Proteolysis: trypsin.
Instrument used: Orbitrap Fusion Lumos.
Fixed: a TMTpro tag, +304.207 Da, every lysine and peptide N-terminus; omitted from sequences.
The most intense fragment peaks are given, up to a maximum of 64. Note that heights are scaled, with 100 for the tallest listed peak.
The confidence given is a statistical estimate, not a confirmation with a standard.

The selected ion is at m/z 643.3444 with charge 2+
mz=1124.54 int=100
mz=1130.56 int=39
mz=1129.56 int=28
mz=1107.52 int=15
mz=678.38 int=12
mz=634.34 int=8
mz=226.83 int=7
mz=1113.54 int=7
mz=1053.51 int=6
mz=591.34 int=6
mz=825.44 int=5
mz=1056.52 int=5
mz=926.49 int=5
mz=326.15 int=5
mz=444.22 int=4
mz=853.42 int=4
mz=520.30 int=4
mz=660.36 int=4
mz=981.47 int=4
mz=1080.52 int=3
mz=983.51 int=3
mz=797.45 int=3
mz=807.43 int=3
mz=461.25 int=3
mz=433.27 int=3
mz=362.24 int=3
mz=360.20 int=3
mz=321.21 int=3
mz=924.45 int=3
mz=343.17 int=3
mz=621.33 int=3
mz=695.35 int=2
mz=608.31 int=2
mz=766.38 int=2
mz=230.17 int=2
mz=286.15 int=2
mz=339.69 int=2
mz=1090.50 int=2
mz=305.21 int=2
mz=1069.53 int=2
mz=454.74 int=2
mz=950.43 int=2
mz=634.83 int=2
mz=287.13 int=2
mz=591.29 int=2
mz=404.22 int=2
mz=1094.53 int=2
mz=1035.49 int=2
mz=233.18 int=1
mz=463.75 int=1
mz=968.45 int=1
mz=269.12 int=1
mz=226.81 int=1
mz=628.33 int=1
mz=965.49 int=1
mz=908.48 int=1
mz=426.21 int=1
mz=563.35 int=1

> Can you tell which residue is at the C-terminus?
Arginine (R).

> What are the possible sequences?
{"GASASFTGQR": "99%"}

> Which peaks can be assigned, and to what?
b5 (678.38); precursor-H2O++ (634.34); b4 (591.34); b6 (825.44); b7 (926.49); y4-NH3 (444.22); y8 (853.42); b3 (520.30); b5-H2O (660.36); b8 (983.51); a6 (797.45); b6-H2O (807.43); y4 (461.25); b2 (433.27); b1 (362.24); y3 (360.20); y9 (924.45); y3-NH3 (343.17); y6 (695.35); y5 (608.31); y7 (766.38); y2-NH3 (286.15); intact tag (305.21); precursor-NH3++ (634.83); internal TGQ (287.13); y5-NH3 (591.29); internal TGQ-H2O (269.12); b7-H2O (908.48); a4 (563.35)

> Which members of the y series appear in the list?
y3, y4, y5, y6, y7, y8 and y9.

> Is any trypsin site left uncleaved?
No missed cleavages.